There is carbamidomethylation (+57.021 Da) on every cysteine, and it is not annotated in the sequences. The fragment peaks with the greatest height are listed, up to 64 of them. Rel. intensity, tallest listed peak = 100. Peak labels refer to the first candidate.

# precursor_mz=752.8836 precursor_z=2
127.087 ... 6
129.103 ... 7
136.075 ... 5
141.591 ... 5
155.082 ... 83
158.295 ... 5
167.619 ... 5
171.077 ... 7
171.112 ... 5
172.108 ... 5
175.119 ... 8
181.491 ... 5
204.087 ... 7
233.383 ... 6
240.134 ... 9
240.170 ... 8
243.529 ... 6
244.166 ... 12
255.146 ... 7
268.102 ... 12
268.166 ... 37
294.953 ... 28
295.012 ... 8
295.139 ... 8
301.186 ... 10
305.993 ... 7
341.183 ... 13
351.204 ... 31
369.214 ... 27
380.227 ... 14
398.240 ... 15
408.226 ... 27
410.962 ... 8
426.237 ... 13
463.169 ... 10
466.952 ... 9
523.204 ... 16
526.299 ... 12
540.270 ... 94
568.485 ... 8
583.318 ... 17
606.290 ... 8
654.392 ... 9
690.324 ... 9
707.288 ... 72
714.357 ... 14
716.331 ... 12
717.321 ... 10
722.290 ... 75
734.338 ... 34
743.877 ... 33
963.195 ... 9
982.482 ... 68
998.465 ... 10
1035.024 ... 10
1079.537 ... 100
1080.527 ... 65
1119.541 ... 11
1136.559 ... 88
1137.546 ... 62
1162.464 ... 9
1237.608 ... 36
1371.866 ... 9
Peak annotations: 244.166 is y2 +PK, 301.186 is y3 +G, 526.299 is y5 +PQ, 583.318 is y6 +G, 714.357 is y7 +M, 982.482 is y10 +PGN, 1079.537 is y11 +P, 540.270 is y11 2+, 1136.559 is y12 +G, 1237.608 is y13 +T, 155.082 is b2 +PG, 268.166 is b3 +L, 369.214 is b4 +T, 426.237 is b5 +G, 129.103 is y1-H2O, 1119.541 is y12-NH3, 351.204 is b4-H2O, 408.226 is b5-H2O, 127.087 is a2, 240.170 is a3, 398.240 is a5, 743.877 is precursor-H2O 2+, 171.112 is int(GL)
Peptide: PGLTGPPGNMGPQGPK
How sure: 99%
Not ruled out: nothing close
Molecular formula: C65H105N19O20S
Error: +1.5 ppm
Bonds covered: 10 of 15
Protein match: Collagen alpha-1(X) chain (COL10A1, Q03692)
Location: 334-349
Organism: Homo sapiens
Neutral mass: 1503.753 Da

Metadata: In terms of species, the sample is from Homo sapiens. The sample was digested using trypsin. Peptides were fragmented with HCD.